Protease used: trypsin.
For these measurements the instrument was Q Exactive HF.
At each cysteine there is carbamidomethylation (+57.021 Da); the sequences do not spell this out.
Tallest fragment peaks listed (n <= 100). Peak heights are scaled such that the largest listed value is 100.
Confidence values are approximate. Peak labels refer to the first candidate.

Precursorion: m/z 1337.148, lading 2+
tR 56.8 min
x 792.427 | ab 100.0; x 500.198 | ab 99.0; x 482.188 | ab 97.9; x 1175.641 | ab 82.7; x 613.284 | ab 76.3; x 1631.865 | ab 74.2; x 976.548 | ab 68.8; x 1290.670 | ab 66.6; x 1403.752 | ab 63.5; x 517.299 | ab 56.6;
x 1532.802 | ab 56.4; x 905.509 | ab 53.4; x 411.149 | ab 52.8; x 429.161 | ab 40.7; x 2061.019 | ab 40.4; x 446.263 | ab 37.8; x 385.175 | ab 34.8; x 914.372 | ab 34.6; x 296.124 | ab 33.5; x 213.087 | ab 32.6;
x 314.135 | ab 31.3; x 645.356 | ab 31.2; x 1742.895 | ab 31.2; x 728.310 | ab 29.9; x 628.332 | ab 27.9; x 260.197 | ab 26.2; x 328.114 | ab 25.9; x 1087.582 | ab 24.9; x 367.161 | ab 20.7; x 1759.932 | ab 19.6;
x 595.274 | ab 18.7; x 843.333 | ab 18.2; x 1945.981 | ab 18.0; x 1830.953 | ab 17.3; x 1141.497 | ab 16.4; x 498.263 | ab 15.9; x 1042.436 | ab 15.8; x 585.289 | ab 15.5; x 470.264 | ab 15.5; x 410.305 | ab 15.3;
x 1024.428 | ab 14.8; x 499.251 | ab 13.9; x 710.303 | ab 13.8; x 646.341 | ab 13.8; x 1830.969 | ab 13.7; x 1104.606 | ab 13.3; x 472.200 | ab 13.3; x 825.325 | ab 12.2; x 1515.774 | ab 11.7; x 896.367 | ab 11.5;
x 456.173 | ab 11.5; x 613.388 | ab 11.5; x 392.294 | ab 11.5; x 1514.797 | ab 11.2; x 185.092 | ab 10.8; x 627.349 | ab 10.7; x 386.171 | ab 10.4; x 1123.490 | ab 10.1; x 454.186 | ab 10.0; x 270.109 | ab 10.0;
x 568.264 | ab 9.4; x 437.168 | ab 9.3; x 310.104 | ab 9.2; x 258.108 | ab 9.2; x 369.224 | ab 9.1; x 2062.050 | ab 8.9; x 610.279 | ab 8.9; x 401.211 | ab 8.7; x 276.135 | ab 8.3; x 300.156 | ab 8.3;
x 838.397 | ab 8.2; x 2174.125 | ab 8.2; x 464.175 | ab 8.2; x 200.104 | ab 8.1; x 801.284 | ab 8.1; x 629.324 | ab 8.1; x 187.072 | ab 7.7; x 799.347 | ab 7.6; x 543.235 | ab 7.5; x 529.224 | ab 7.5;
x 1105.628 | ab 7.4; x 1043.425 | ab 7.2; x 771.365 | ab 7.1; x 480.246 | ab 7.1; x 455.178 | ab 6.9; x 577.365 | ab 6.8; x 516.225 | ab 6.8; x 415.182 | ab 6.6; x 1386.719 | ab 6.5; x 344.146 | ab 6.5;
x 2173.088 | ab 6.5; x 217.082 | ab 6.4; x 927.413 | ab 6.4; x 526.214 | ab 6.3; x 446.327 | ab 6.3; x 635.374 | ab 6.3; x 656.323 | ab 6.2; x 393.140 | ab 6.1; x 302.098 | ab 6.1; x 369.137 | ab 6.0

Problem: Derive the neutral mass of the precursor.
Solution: 2672.281 Da, the result of (m/z minus 1.00728) times 2.

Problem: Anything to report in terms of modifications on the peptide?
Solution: None.

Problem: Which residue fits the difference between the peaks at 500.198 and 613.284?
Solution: The residue matching the gap of 113.086 is leucine or isoleucine (L/I), residue mass 113.084.

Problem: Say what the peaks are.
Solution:
260.197 → y2
446.263 → y4
517.299 → y5
645.356 → y6
792.427 → y7
905.509 → y8
976.548 → y9
1104.606 → y10
1175.641 → y11
1290.670 → y12
1403.752 → y13
1532.802 → y14
1631.865 → y15
1759.932 → y16
1830.953 → y17
1945.981 → y18
2061.019 → y19
213.087 → b2
328.114 → b3
429.161 → b4
500.198 → b5
613.284 → b6
728.310 → b7
843.333 → b8
914.372 → b9
1042.436 → b10
1141.497 → b11
627.349 → y6-H2O
628.332 → y6-NH3
1087.582 → y10-NH3
1386.719 → y13-NH3
1514.797 → y14-H2O
1515.774 → y14-NH3
1742.895 → y16-NH3
310.104 → b3-H2O
411.149 → b4-H2O
482.188 → b5-H2O
595.274 → b6-H2O
710.303 → b7-H2O
825.325 → b8-H2O
896.367 → b9-H2O
1024.428 → b10-H2O
1123.490 → b11-H2O
185.092 → a2
585.289 → a6
187.072 → int. DA
200.104 → int. AQ
217.082 → int. DT
258.108 → int. AGE
276.135 → int. FQ
296.124 → int. PDT-H2O
300.156 → int. AID
302.098 → int. DDA
314.135 → int. PDT
344.146 → int. IDD
385.175 → int. PDTA
386.171 → int. DAQA
415.182 → int. AIDD
470.264 → int. QVEL

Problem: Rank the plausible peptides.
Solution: DPDTAIDDAQVELDAQALFQAGELK - firm

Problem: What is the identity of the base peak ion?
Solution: The annotation at m/z 792.427 is y7, which stands for the last 7 residues (FQAGELK), charge 1+.

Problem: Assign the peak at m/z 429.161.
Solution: The m/z 429.161 peak is b4, meaning the first 4 residues (DPDT), charge 1+.